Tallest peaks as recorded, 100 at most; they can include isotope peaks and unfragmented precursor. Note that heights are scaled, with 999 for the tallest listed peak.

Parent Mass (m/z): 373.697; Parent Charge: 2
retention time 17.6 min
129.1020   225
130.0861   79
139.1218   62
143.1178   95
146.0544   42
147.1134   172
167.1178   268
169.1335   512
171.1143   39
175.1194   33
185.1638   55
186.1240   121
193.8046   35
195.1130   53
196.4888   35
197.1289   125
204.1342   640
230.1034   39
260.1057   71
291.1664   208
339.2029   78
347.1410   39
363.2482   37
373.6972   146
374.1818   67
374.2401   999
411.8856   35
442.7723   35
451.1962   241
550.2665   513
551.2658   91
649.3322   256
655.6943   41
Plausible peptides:
- PVVC[Carbamidomethyl]SGK - 0.99
Molecular formula: C31H55N9O10S
Matched intensity: 63%
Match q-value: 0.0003
Protein: Serine protease 1 (PRSS1, P00760)
Residues: 203-209
Specificity: one end was not made by the enzyme
Order taken from the database: none
Peak identities: 129.10 -> y1-H2O; 130.09 -> y1-NH3; 147.11 -> y1; 169.13 -> a2; 186.12 -> y2-H2O; 197.13 -> b2; 204.13 -> y2; 260.11 -> int(VC[Carbamidomethyl]); 291.17 -> y3; 347.14 -> int(VC[Carbamidomethyl]S); 373.70 -> p^2; 451.20 -> y4; 550.27 -> y5; 551.27 -> y5 iso1; 649.33 -> y6

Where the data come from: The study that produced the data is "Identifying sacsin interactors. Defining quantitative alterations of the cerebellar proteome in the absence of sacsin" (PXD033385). The study covers Homo sapiens and Mus musculus. The sample: strain: C57BL/6; material: cerebellum; genotype: Sacs knockout; extract: whole tissue lysate (8 M urea); method: Orbitrap Exploris 480. Digestion was done with trypsin. Spectra were acquired by HCD fragmentation.